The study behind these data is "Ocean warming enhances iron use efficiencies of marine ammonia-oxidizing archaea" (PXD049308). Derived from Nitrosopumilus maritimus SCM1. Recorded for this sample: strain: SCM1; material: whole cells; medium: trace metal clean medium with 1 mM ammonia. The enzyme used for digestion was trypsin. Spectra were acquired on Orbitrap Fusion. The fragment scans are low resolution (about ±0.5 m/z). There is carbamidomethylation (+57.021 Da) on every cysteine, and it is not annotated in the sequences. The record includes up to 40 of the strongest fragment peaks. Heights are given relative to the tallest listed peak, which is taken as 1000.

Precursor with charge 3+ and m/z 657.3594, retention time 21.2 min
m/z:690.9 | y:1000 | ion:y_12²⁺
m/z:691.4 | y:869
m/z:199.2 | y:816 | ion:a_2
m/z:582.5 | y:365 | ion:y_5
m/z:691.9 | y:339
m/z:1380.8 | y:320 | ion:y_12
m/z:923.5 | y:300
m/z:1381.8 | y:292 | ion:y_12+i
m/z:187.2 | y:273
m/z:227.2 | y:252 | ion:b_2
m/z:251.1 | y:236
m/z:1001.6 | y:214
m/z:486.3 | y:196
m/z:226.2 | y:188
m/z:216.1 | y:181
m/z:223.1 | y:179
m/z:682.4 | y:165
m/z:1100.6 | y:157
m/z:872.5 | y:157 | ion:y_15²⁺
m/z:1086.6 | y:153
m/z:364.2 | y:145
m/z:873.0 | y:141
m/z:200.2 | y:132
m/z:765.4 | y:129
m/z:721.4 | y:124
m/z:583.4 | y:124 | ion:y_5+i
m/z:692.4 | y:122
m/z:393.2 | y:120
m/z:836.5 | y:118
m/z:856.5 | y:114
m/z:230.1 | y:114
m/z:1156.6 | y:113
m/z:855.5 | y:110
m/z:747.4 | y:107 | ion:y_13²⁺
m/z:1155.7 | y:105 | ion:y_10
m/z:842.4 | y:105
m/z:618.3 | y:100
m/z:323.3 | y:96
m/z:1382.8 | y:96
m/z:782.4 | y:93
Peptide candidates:
  LISYIPQNNSEEPPKIK: 90%
From protein: Carboxyl transferase (Nmar_0272, A9A340)
Protein positions: 242-258
Residues whose order the peaks leave open: S3-Y4, P6-Q7, N8-E12, P13-K17